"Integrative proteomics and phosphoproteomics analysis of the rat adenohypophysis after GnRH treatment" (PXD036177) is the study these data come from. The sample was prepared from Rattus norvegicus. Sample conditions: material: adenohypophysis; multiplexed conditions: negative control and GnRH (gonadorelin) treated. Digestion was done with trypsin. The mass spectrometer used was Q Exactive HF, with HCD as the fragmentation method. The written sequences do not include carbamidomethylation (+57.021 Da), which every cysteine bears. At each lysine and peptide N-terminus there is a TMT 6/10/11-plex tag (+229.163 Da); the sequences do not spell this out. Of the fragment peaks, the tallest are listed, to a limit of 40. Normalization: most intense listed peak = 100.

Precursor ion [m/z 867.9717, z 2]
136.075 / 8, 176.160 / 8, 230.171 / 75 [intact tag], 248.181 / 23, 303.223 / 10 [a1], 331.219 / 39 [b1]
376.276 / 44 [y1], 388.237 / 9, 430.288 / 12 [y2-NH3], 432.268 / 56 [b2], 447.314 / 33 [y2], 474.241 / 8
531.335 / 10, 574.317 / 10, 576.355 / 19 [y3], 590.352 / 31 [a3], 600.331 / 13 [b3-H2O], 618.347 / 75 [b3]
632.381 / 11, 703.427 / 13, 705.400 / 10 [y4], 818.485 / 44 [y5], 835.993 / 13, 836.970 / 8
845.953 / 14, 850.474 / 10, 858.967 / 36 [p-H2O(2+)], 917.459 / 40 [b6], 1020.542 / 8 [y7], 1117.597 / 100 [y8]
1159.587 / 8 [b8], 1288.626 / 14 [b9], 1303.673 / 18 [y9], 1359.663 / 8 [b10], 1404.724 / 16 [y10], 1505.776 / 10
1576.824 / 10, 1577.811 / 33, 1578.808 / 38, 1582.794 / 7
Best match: TTWPSDLEEAK (firm, 99%)
Modifications: only the fixed ones
Calculated monoisotopic mass: 1733.9242 Da
Share of listed intensity explained: 74%
Bonds covered: 9 of 10
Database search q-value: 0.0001
Measured neutral mass: 1733.929 Da